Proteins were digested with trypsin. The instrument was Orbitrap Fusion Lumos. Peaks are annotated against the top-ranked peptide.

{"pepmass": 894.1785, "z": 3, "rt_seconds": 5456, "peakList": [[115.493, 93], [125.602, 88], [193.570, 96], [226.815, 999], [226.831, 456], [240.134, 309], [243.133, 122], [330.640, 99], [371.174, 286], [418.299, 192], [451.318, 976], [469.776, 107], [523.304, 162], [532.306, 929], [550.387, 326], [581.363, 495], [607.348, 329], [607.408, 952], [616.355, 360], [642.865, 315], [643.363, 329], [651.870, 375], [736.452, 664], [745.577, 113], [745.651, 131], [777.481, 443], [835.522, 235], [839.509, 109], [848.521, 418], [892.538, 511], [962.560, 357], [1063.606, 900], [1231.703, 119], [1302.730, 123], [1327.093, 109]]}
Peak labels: 451.32: y1+, 550.39: y2+, 607.41: y3+, 736.45: y4+, 835.52: y5+, 892.54: y6+, 418.30: b1+, 581.36: b2+, 777.48: b4+, 848.52: b5+, 962.56: b6+, 1063.61: b7+, 1231.70: b9+, 1302.73: b10+, 240.13: int(PAA), 243.13: int(LE), 371.17: int(PAAM)
Ranking:
1. (tmtpro)-LYPVANTPAAMLELGVEGVK(tmtpro) (99%)
Modified residues: a TMTpro tag on the N-terminus and a TMTpro tag on K20
Molecular formula: C110[13C]14H204N24[15N]4O34S
Calculated monoisotopic mass: 2679.5167 Da
Bond coverage: 14 of 19
Stretches of unproven order: P3-V4, P8-A9, M11-L14